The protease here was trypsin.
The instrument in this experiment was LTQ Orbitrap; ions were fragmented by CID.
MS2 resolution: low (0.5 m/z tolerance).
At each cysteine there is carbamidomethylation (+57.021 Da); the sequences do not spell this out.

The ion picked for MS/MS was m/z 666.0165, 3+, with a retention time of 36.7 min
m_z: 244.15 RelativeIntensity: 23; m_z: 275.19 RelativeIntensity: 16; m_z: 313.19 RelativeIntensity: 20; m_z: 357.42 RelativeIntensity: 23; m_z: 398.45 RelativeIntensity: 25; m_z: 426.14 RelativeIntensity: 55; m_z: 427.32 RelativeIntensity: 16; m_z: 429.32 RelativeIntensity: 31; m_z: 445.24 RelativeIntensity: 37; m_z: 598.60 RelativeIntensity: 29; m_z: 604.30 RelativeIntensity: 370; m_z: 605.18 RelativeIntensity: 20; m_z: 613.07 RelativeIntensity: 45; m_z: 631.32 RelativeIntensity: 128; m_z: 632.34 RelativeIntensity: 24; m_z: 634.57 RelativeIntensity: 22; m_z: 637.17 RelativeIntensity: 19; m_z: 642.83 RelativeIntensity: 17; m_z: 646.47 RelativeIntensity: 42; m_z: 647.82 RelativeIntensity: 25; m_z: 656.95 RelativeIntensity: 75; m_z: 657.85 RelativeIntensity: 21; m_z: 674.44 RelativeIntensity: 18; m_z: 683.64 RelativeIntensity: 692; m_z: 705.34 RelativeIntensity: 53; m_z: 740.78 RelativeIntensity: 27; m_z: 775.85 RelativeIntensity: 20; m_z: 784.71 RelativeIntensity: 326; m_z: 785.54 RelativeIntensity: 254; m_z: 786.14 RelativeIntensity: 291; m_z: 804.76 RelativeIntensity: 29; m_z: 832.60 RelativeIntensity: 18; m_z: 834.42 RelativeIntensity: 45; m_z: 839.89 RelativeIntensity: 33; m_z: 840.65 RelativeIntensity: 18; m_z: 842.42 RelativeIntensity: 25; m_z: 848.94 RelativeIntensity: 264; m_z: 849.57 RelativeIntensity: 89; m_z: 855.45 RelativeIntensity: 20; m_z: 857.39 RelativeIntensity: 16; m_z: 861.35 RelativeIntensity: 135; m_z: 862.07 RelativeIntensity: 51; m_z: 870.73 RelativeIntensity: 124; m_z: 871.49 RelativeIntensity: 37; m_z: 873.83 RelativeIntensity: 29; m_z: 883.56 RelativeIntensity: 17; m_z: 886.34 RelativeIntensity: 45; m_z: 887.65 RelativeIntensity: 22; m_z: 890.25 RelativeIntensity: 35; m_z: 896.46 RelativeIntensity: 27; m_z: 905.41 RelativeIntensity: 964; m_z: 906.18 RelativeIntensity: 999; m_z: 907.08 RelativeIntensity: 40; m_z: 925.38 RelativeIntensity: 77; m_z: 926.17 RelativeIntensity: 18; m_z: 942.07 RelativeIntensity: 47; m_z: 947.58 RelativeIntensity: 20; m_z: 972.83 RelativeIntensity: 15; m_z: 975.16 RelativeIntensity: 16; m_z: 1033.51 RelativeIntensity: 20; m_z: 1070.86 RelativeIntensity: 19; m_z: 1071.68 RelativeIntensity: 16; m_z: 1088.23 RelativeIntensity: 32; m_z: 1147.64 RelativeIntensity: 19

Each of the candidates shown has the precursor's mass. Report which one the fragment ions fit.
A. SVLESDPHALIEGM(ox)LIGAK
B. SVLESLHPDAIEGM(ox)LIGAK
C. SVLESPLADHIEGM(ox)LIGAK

A fits best. The b and y ions that match come to 18 for A, 15 for B and 16 for C.

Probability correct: 99%
Marked peaks: y(7) at 705.34 | y(8) at 834.42 | y(9) at 947.58 | y(13)^2 at 683.64 | y(14)^2 at 740.78 | y(15)^2 at 784.71 | y(16)^2 at 848.94 | y(17)^2 at 905.41 | y(17)^3 at 604.30 | b(4) at 429.32 | b(6) at 631.32 | b(12)^2 at 646.47 | b(16)^2 at 861.35 | b(18)^2 at 925.38 | b(6) isotope at 632.34